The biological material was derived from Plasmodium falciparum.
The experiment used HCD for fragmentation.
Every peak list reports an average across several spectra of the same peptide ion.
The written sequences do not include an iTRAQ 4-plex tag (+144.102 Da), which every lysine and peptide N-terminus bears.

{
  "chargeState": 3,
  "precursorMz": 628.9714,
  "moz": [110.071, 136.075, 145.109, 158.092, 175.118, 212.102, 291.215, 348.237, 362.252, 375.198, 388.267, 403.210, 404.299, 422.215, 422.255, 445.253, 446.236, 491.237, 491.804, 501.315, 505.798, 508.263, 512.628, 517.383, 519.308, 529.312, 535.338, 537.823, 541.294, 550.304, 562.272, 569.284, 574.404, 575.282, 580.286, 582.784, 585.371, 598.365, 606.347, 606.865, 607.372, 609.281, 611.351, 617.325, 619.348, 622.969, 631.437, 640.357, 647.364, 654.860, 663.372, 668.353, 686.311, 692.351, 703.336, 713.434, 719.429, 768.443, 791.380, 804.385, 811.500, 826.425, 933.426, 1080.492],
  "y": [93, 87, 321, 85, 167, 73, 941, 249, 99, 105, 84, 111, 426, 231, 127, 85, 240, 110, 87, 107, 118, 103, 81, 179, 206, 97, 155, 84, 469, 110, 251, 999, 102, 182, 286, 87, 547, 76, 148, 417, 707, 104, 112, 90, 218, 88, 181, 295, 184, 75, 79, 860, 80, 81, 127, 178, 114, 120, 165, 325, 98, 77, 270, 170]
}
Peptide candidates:
#1 GYGFVHFETQEAAER: 99%
Monoisotopic mass: 1883.8924 Da
Bonds covered: 12 of 14
Order not fixed by the main ion series: G1-G3
Assigned peaks:
mz,ion
175.118,y1+ +R
375.198,y3+ +AE
446.236,y4+ +A
575.282,y5+ +E
703.336,y6+ +Q
804.385,y7+ +T
933.426,y8+ +E
1080.492,y9+ +F
609.281,y10++ +H
422.215,b3+ +GYG
569.284,b4+ +F
668.353,b5+ +V
403.210,b6++ +H
791.380,b13++
158.092,y1-NH3+
686.311,y6-NH3+
582.784,b9-H2O++
541.294,a4+
640.357,a5+
622.969,prec-H2O+++
110.071,Imm-H
136.075,Imm-Y
145.109,tag ion